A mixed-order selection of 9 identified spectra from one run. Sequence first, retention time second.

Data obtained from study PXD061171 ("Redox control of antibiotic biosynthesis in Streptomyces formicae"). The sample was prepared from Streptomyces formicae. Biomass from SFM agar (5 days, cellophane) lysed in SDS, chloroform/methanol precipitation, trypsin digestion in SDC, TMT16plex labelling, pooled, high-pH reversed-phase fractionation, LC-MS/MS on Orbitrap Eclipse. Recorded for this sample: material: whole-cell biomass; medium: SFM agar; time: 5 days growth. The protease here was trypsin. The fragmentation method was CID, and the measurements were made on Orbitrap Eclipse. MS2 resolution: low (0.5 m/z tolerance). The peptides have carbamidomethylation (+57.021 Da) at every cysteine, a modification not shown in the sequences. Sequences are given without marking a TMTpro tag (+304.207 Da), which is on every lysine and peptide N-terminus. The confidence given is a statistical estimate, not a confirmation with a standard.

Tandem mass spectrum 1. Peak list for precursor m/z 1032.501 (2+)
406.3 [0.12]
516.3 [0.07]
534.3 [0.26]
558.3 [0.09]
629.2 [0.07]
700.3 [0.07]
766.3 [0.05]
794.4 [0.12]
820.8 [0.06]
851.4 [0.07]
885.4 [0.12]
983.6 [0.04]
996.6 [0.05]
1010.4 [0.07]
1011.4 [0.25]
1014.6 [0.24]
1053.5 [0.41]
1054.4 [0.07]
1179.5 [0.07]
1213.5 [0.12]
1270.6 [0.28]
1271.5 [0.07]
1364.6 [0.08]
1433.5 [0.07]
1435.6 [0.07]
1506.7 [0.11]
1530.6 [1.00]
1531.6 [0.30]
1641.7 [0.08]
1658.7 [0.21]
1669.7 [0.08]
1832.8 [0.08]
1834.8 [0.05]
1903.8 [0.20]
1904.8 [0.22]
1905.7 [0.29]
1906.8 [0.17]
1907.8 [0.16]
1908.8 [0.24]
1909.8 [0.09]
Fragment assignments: y4+ (558.3) | y5+ +A (629.2) | y6+ +A (700.3) | y8+ +GQ (885.4) | y10+ +PA (1053.5) | y11+ +C (1213.5) | y12+ +G (1270.6) | y13+ +Y (1433.5) | y14+ +P (1530.6) | y15+ +Q (1658.7) | b1+ +T (406.3) | b2+ +Q (534.3) | b4+ +PY (794.4) | b5+ +G (851.4) | b6+ +C (1011.4) | b8+ +PA (1179.5) | b10+ +GQ (1364.6) | b11+ +A (1435.6) | b12+ +A (1506.7) | b13+ +Y (1669.7) | b14+ +Y (1832.8) | y15-NH3+ (1641.7) | b2-H2O+ (516.3) | a6+ (983.6) | y10+ isotope (1054.4) | y12+ isotope (1271.5) | y14+ isotope (1531.6)
Candidates:
1. TQPYGCPAGQAAYYGR | very strong, 99%
Recorded at 52.2 min

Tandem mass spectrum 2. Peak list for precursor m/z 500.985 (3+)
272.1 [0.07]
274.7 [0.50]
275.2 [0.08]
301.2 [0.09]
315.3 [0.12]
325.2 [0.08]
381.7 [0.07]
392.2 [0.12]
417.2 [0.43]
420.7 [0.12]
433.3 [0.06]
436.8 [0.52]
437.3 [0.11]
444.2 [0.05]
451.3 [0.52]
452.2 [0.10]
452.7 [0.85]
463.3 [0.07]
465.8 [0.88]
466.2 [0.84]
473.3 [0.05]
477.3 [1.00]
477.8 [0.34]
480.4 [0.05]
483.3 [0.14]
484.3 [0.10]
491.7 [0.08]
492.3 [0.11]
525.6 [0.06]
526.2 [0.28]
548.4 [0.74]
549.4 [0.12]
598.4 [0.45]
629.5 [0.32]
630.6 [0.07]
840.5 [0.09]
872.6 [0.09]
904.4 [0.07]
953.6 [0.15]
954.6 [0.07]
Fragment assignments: y1+ +K (451.3) | y2+ +P (548.4) | y2++ (274.7) | y6+ (872.6) | y6++ (436.8) | b3+ +QPV (629.5) | b3++ (315.3) | b5++ +PG (392.2) | b6+ +G (840.5) | b6++ (420.7) | b7+ +L (953.6) | b7++ (477.3) | y1+ isotope (452.2) | y2+ isotope (549.4) | b3+ isotope (630.6)
Candidates:
1. QPVPGGLPK | very strong, 99%
Recorded at 61.8 min

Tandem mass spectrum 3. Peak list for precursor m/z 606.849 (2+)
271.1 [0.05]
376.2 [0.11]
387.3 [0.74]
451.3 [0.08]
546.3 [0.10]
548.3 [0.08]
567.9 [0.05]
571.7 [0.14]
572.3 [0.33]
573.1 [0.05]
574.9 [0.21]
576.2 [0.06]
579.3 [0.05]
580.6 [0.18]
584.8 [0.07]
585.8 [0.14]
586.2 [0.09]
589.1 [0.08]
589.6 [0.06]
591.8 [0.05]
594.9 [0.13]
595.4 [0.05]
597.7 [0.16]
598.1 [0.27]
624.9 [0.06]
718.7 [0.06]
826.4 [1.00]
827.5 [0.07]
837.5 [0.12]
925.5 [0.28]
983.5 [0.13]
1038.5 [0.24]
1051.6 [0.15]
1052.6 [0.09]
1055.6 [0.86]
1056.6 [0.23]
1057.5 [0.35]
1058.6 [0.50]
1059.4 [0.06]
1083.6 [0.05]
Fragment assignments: y3+ +VIR (387.3) | y7+ (837.5) | b1+ +A (376.2) | b3+ +TA (548.3) | b5+ +YD (826.4) | b6+ +V (925.5) | b7+ +I (1038.5) | y2-NH3+ (271.1) | precursor-H2O++ (598.1) | b5+ isotope (827.5)
Candidates:
1. ATAYDVIR | very strong, 99%
Recorded at 59.2 min

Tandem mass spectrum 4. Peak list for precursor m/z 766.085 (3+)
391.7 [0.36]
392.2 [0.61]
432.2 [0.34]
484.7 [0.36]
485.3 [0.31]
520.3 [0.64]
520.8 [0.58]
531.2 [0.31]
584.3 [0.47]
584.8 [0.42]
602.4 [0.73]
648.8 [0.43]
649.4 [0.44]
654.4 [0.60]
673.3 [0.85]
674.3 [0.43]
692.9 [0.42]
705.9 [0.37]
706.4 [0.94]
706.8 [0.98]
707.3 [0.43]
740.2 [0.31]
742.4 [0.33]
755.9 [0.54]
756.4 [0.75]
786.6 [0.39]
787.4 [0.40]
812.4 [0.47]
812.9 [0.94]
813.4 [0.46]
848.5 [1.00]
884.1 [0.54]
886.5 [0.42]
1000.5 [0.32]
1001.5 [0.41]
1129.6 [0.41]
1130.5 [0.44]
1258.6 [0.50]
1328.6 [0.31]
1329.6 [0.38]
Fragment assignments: y3+ +QER (432.2) | y4+ +V (531.2) | y5+ +A (602.4) | y6+ +A (673.3) | y7+ +L (786.6) | y9+ +DV (1000.5) | y10+ +E (1129.6) | y12+ +AQ (1328.6) | b3+ +VLH (654.4) | b5++ +QW (484.7) | b6++ +A (520.3) | b8++ +QE (648.8) | b9++ +D (706.8) | b10++ +V (756.4) | b11++ +L (812.4) | y6+ isotope (674.3)
Candidates:
1. VLHQWAQEDVLAAVQER | very strong, 99%
Recorded at 80.8 min

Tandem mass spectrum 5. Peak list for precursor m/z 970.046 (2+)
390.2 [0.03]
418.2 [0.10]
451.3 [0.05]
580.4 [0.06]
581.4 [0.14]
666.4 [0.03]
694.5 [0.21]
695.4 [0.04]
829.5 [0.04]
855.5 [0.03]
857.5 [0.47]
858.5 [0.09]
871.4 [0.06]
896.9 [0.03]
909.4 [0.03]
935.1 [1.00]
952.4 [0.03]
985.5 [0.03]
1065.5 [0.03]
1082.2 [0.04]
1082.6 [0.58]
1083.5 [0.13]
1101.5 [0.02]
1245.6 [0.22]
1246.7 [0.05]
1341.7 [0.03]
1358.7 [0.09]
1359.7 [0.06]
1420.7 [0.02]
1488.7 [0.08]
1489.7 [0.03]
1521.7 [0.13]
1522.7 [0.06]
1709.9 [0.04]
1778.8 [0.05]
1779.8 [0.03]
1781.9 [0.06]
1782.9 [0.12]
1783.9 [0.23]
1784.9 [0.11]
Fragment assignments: y1+ +K (451.3) | y2+ +E (580.4) | y5+ +SGF (871.4) | y6+ +N (985.5) | y7+ +P (1082.6) | y8+ +Y (1245.6) | y9+ +L (1358.7) | y10+ +Y (1521.7) | b1+ +L (418.2) | b2+ +Y (581.4) | b3+ +L (694.5) | b4+ +Y (857.5) | b9+ (1359.7) | b10+ +E (1488.7) | y7-NH3+ (1065.5) | a1+ (390.2) | a3+ (666.4) | a4+ (829.5) | b3+ isotope (695.4) | b4+ isotope (858.5) | y7+ isotope (1083.5) | y8+ isotope (1246.7) | b10+ isotope (1489.7) | y10+ isotope (1522.7)
Candidates:
1. LYLYPNSGFEK | very strong, 99%
Recorded at 81.9 min

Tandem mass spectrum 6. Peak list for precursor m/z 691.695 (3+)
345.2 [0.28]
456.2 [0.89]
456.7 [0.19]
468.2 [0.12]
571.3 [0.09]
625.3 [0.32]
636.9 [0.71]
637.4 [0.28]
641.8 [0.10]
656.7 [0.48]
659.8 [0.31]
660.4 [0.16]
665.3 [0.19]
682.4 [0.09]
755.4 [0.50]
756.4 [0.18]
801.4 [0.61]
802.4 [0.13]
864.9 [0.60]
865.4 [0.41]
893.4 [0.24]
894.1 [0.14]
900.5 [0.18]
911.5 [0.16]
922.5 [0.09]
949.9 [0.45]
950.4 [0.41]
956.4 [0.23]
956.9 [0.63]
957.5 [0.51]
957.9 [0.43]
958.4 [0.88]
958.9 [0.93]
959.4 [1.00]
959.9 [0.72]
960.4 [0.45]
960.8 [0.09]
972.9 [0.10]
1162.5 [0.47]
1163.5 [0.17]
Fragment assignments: y3+ +GLR (345.2) | y5+ +PE (571.3) | y7+ +PS (755.4) | y8+ +R (911.5) | y8++ (456.2) | y11++ +VFD (636.9) | b1+ +Y (468.2) | b4+ +FGE (801.4) | b5+ +V (900.5) | b7+ +FD (1162.5) | b8++ +R (659.8) | b12++ (864.9) | b13++ +G (893.4) | b14++ +L (949.9) | y7+ isotope (756.4) | b4+ isotope (802.4) | b7+ isotope (1163.5)
Candidates:
1. YFGEVFDRPSPEGLR | very strong, 99%
Recorded at 76.5 min

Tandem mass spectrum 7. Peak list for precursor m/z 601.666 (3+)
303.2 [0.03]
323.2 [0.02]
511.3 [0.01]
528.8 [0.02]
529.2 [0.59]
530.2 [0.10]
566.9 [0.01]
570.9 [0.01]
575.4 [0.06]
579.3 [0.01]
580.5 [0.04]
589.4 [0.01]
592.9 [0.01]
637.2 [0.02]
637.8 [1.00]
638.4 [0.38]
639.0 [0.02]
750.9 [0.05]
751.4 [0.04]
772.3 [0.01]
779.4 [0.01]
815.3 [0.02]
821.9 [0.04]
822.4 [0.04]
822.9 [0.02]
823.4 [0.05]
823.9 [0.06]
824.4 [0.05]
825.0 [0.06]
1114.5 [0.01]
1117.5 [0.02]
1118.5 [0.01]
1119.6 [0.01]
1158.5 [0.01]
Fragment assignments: y3+ +GAR (303.2) | y5+ +PE (529.2) | y8+ +GAD (772.3) | y12+ (1158.5) | b9++ (580.5) | b10++ +D (637.8) | b12++ +PE (750.9) | y5+ isotope (530.2)
Candidates:
1. ALRPAAFGADPEGAR | very strong, 99%
Recorded at 57.2 min

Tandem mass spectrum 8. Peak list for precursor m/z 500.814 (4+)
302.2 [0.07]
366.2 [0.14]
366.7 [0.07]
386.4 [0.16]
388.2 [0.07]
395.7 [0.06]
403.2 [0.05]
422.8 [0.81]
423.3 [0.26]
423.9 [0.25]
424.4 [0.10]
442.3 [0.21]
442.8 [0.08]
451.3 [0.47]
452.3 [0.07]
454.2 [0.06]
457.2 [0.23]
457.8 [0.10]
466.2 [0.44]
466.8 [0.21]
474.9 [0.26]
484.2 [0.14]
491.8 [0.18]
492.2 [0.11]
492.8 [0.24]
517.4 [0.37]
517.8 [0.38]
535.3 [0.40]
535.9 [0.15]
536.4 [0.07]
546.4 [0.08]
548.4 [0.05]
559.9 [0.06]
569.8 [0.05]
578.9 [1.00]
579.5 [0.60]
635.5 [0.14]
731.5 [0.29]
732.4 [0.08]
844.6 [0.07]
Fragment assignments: y1+ +K (451.3) | y2++ +K (442.3) | y4++ +AD (535.3) | y5++ +S (578.9) | y5+++ (386.4) | y6++ +I (635.5) | b3+ +AVA (546.4) | b5+ +GQ (731.5) | b5++ (366.2) | b6+ +I (844.6) | b6++ (422.8) | b7++ +S (466.2) | y5-H2O++ (569.8) | b8-H2O++ (492.8) | b2-H2O+ or b7-H2O++ (457.2) | y1+ isotope (452.3) | b5+ isotope (732.4)
Candidates:
1. AVAGQISADKK | very strong, 99%
Recorded at 54.9 min

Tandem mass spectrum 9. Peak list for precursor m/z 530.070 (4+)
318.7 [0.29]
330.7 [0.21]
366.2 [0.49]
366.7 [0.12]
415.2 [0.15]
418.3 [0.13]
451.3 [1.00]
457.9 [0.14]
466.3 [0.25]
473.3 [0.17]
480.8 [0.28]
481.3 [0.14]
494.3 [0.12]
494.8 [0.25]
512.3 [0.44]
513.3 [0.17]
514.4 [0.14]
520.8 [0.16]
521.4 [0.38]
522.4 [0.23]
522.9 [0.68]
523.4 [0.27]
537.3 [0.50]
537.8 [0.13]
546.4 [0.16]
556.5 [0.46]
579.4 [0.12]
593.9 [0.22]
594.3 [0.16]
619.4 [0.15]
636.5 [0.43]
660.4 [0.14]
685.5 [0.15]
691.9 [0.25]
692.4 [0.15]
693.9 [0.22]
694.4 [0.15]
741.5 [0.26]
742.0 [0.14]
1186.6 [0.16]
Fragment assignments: y1+ +K (451.3) | y2+ +A (522.4) | y6++ (466.3) | y7++ +L (522.9) | y8++ +I (579.4) | y10++ +DN (693.9) | b1+ +L (418.3) | b2+ +Q (546.4) | b3+ +N (660.4) | b4++ +A (366.2) | b7++ +DNI (537.3) | b8+ +L (1186.6) | b8++ (593.9) | b10++ +PV (691.9) | b11++ +V (741.5) | y3-NH3+ (619.4) | y9++ or y3+ (636.5)
Candidates:
1. LQNADNILPVVNAK | very strong, 99%
Recorded at 82.5 min